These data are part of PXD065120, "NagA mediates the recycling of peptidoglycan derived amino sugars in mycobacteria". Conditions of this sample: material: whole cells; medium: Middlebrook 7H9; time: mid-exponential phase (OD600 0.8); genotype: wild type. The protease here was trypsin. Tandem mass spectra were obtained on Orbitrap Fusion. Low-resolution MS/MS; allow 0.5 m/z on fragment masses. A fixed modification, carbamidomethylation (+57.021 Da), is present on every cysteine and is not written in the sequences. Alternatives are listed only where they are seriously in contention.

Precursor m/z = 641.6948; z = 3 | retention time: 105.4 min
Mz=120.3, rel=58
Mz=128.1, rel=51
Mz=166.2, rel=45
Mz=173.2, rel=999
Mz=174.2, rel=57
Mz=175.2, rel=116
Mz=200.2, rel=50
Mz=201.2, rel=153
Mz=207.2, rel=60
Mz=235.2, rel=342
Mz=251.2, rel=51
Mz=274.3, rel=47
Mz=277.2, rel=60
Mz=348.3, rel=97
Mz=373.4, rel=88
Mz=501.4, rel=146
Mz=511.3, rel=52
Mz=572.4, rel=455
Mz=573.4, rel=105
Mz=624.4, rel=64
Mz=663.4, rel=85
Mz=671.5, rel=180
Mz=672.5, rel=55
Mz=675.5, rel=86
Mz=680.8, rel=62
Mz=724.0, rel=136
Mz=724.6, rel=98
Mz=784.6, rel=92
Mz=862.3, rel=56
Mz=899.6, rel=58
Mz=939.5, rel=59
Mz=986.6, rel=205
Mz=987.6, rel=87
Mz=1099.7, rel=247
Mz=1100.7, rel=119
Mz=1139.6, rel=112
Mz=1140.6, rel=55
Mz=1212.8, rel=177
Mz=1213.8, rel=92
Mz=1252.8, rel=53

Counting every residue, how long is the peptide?
17 amino acid residues.

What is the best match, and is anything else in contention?
1) SIFEPHLLSDLVAQVVR | near certain, 99%

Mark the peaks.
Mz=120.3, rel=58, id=imm(F)
Mz=128.1, rel=51, id=n/a
Mz=166.2, rel=45, id=n/a
Mz=173.2, rel=999, id=a2
Mz=174.2, rel=57, id=n/a
Mz=175.2, rel=116, id=y1
Mz=200.2, rel=50, id=n/a
Mz=201.2, rel=153, id=b2
Mz=207.2, rel=60, id=n/a
Mz=235.2, rel=342, id=n/a
Mz=251.2, rel=51, id=y4^2+
Mz=274.3, rel=47, id=y2
Mz=277.2, rel=60, id=n/a
Mz=348.3, rel=97, id=b3
Mz=373.4, rel=88, id=y3
Mz=501.4, rel=146, id=y4
Mz=511.3, rel=52, id=n/a
Mz=572.4, rel=455, id=y5
Mz=573.4, rel=105, id=y5 M+1
Mz=624.4, rel=64, id=n/a
Mz=663.4, rel=85, id=n/a
Mz=671.5, rel=180, id=y6
Mz=672.5, rel=55, id=y6 M+1
Mz=675.5, rel=86, id=y12^2+
Mz=680.8, rel=62, id=n/a
Mz=724.0, rel=136, id=y13^2+
Mz=724.6, rel=98, id=n/a
Mz=784.6, rel=92, id=y7
Mz=862.3, rel=56, id=y15^2+
Mz=899.6, rel=58, id=y8
Mz=939.5, rel=59, id=n/a
Mz=986.6, rel=205, id=y9
Mz=987.6, rel=87, id=y9 M+1
Mz=1099.7, rel=247, id=y10
Mz=1100.7, rel=119, id=y10 M+1
Mz=1139.6, rel=112, id=b10
Mz=1140.6, rel=55, id=b10 M+1
Mz=1212.8, rel=177, id=y11
Mz=1213.8, rel=92, id=y11 M+1
Mz=1252.8, rel=53, id=b11

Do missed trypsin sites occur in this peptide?
Zero.

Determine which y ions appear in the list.
y1, y2, y3, y4, y5, y6, y7, y8, y9, y10, y11, y12, y13 and y15.

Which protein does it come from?
Ectoine hydroxylase (MSMEI_3808, I7GAT4), residues 103 to 119.

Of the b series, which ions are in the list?
b2, b3, b10 and b11.